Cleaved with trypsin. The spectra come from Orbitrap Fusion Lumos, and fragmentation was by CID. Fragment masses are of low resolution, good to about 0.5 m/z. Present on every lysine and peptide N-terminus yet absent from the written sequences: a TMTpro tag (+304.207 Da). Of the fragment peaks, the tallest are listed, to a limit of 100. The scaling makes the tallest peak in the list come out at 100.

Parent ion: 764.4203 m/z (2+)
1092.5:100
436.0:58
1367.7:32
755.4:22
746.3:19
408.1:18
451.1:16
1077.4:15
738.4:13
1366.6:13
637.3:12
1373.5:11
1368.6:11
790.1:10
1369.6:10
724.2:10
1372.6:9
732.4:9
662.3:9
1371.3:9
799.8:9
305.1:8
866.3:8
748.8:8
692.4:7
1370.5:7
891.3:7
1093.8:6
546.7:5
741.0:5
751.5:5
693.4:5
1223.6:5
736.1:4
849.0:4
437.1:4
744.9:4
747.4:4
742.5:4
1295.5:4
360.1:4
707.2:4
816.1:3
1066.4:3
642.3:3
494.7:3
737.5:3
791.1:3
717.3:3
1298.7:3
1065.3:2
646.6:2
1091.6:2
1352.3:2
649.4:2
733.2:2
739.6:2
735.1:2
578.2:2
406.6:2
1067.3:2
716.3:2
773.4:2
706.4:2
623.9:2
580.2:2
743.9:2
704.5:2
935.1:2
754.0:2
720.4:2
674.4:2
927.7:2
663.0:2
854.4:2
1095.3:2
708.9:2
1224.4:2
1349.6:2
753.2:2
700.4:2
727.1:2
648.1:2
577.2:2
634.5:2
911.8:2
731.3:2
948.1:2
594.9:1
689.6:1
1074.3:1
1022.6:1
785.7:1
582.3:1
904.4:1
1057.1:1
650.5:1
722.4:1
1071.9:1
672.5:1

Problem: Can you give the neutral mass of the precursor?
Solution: The neutral mass is 1526.826 Da, from (m/z − 1.00728) × 2.

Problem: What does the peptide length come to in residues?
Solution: Number of residues: 8.

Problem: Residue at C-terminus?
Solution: K, that is, lysine.

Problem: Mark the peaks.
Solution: 451.1 -> y1; 637.3 -> y3; 738.4 -> y4; 866.3 -> y5; 1092.5 -> y7; 546.7 -> y7 2+; 436.0 -> b1; 662.3 -> b3; 790.1 -> b4; 891.3 -> b5; 1077.4 -> b7; 408.1 -> a1; 755.4 -> p-H2O 2+; 437.1 -> b1 M+1; 791.1 -> b4 M+1

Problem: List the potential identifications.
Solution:
  MPEQTGEK | 0.99

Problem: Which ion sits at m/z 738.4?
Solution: What appears at m/z 738.4 is y4, namely the last 4 residues (TGEK), charge 1+.